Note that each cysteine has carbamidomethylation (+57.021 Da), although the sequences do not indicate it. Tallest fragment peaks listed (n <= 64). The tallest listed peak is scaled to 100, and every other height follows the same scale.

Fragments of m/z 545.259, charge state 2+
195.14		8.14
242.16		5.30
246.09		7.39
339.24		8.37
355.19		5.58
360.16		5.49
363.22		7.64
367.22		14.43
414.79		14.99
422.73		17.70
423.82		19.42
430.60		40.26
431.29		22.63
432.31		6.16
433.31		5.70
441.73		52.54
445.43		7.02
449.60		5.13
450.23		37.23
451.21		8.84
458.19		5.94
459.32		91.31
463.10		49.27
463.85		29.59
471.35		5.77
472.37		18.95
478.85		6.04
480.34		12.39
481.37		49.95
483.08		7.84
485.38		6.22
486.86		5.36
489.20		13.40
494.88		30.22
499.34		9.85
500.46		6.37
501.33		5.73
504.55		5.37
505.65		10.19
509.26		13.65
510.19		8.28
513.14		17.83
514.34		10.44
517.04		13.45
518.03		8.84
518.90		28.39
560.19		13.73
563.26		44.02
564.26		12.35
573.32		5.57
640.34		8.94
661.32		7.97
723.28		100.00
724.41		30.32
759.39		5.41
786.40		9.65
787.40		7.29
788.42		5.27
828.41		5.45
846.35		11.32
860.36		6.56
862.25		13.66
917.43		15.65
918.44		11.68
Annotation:
ion	m/z
a4	339.24
y3	363.22
b4	367.22
b8++	414.79
y7++	430.60
y4	450.23
y4 isotope	451.21
y8++	459.32
y9++	494.88
b5-H2O	509.26
y5	563.26
y5 isotope	564.26
b6	640.34
y6	723.28
y6 isotope	724.41
b8	828.41
y7	860.36
y8	917.43
y8 isotope	918.44
Suggested sequence: TAGHCISTSR - confident
Modified residues: only the fixed ones; Theoretical neutral mass: 1088.5033 Da; Intensity explained: 46%; Cleavages seen: 8 of 9; Precursor neutral mass: 1088.503 Da; Specificity: one end was not made by the enzyme

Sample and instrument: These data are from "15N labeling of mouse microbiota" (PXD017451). The sample: organism: Mus musculus gut microbiota; material: stool; treatment: 15N-labelled diet; mixture: labelled sample plus unlabelled day 0 reference. The digesting enzyme was trypsin. Instrument and fragmentation method: LTQ Orbitrap Elite, CID. MS2 resolution: low (0.5 m/z tolerance).